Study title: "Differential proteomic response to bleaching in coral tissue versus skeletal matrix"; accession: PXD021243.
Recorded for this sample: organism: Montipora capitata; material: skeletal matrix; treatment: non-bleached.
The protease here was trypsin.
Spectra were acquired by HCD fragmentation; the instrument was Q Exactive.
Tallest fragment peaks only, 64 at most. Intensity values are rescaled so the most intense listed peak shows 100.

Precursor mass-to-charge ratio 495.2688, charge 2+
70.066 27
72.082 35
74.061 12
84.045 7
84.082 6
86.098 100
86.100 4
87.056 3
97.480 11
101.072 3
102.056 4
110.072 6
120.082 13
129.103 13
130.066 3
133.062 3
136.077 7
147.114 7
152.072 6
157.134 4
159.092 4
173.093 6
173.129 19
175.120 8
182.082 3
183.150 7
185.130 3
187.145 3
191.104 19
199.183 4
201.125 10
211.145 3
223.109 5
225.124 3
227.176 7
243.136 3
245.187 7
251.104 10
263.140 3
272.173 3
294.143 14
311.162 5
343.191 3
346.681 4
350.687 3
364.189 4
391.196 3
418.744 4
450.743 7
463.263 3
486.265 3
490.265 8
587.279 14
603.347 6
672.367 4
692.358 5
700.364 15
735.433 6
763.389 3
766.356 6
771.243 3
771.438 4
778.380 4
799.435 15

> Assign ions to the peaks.
- y2, 191.104
- b2, 343.191
- b4, 587.279
- b4++, 294.143
- b5, 700.364
- b5++, 350.687
- b6, 799.435
- b7++, 450.743
- y2-H2O, 173.093
- b6-CH4SO, 735.433
- a5, 672.367
- a6, 771.438
- p-H2O++, 486.265
- internal-VT-CO, 173.129
- internal-VT, 201.125
- P immonium, 70.066
- V immonium, 72.082
- T immonium, 74.061
- L/I immonium, 86.098
- W immonium, 159.092

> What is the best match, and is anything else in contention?
RWPM[Oxidation]LVTA (confidence 95%)

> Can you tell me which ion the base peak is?
The peak at m/z 86.098 comes from L/I immonium, that is, the immonium ion of leucine or isoleucine.

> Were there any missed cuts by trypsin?
missed=1; after R1.

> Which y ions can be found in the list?
y2.

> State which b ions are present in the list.
b2, b4, b5, b6 and b7.